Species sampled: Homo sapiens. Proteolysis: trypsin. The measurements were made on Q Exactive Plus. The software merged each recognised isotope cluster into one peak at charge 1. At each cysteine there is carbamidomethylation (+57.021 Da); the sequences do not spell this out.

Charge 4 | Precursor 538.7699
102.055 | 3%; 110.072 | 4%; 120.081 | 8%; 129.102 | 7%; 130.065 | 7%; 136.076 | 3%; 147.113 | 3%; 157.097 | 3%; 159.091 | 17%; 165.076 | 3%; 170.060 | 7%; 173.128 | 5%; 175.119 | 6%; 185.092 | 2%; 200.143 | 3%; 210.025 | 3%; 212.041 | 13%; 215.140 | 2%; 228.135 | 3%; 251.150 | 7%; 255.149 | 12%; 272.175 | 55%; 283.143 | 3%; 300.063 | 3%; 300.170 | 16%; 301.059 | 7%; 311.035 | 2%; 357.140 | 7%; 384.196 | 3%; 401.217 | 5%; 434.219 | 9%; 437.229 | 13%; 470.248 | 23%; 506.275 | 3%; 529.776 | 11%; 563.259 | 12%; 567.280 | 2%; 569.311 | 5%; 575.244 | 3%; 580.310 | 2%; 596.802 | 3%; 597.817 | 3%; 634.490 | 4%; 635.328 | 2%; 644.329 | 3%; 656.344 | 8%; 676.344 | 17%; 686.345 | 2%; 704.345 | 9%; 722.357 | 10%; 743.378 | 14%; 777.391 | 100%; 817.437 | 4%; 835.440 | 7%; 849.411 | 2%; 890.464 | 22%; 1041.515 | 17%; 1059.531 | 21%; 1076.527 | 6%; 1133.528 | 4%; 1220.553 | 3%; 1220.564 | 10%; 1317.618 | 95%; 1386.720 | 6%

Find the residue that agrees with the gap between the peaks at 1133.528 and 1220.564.
Gap 87.036: serine (S), residue mass 87.032.

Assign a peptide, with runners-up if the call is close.
LHWPTSLPSGDAFSSVGTHR
Confidence: high

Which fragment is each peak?
* 1317.618 = y13
* 470.248 = y4
* 890.464 = y8
* 159.091 = imm. W
* 743.378 = y7
* 437.229 = b3
* 529.776 = b10-H2O^2
* 722.357 = b6
* 1220.564 = y12
* 704.345 = b6-H2O
* 120.081 = imm. F
* 656.344 = y6
* 357.140 = internal PSGD
* 129.102 = internal VG-CO
* 835.440 = b7
* 251.150 = b2
* 1076.527 = y10
* 175.119 = y1
* 569.311 = y5
* 817.437 = b7-H2O
* 1133.528 = y11
* 110.072 = imm. H
* 575.244 = internal PSGDAF
* 157.097 = internal VG
* 635.328 = b5
* 185.092 = internal PS
* 567.280 = y11^2
* 849.411 = y17-H2O^2

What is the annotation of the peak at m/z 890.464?
The ion observed at m/z 890.464 is y8. It represents the last 8 residues (FSSVGTHR), charge 1+.

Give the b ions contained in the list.
b2, b3, b5, b6 and b7.

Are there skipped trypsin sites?
It has none.